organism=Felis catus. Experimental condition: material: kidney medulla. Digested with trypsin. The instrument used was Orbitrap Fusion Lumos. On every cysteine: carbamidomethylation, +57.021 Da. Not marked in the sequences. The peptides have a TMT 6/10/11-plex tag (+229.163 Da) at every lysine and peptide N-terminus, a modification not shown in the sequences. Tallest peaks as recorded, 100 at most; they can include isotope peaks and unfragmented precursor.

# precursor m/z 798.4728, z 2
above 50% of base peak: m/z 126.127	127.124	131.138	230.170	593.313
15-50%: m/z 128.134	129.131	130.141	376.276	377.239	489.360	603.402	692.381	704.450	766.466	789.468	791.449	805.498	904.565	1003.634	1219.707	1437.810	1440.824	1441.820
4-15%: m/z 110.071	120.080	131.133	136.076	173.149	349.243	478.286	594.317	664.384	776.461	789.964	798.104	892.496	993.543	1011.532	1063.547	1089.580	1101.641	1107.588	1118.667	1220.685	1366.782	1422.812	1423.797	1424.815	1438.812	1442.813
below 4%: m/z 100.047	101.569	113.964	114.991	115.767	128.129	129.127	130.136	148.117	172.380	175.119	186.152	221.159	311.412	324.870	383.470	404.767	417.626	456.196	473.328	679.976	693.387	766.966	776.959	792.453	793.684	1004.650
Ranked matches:
  FTDVVTTNLK (confidence 0.99)
Modifications: only the fixed ones
Error: -1.6 ppm
Intensity explained: 77%
Bond coverage: 9 of 9
Specificity: one end was not made by the enzyme
Matched peaks:
120.080  immonium F
126.127  reporter ion
127.124  reporter ion
128.129  reporter ion
128.134  reporter ion
129.127  reporter ion
129.131  reporter ion
130.136  reporter ion
130.141  reporter ion
131.133  reporter ion
131.138  reporter ion
230.170  whole tag
349.243  a1
376.276  y1
377.239  b1
478.286  b2
489.360  y2
593.313  b3
594.317  b3 M+1
603.402  y3
664.384  a4
692.381  b4
693.387  b4 M+1
704.450  y4
789.468  prec-H2O++
789.964  prec-H2O++ M+1
791.449  b5
792.453  b5 M+1
805.498  y5
892.496  b6
904.565  y6
993.543  b7
1003.634  y7
1089.580  b8-H2O
1101.641  y8-NH3
1107.588  b8
1118.667  y8
1219.707  y9